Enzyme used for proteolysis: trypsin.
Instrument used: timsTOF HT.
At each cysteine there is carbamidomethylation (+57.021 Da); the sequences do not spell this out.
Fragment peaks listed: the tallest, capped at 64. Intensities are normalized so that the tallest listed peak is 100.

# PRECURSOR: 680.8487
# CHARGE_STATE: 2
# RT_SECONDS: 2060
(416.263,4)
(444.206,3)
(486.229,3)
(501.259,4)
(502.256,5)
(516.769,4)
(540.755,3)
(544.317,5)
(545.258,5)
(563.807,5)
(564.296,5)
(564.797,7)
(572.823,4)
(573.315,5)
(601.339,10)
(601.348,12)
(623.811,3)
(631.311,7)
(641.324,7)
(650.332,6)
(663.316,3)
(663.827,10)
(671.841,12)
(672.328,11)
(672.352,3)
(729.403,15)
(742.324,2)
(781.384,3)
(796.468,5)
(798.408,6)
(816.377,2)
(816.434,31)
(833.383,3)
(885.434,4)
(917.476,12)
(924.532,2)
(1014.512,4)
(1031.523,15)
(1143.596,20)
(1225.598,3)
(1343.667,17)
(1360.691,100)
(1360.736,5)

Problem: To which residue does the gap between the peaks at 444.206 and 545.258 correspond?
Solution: Observed difference: 101.052. Matching residue: threonine (T). Residue mass: 101.048.

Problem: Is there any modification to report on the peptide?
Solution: No modifications to list.

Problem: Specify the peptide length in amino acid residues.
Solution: 12 residues long.

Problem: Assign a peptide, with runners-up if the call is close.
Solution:
- TDLNTSQGQQLR 99%

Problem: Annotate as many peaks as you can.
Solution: 416.263 -> y3, 544.317 -> y4, 601.339 -> y5, 729.403 -> y6, 816.434 -> y7, 917.476 -> y8, 1031.523 -> y9, 444.206 -> b4, 545.258 -> b5, 798.408 -> y7-H2O, 1014.512 -> y9-NH3, 563.807 -> y10-H2O 2+, 564.296 -> y10-NH3 2+, 742.324 -> b7-H2O, 671.841 -> prec-H2O 2+, 672.328 -> prec-NH3 2+, 1360.691 -> prec

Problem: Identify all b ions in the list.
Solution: b4 and b5.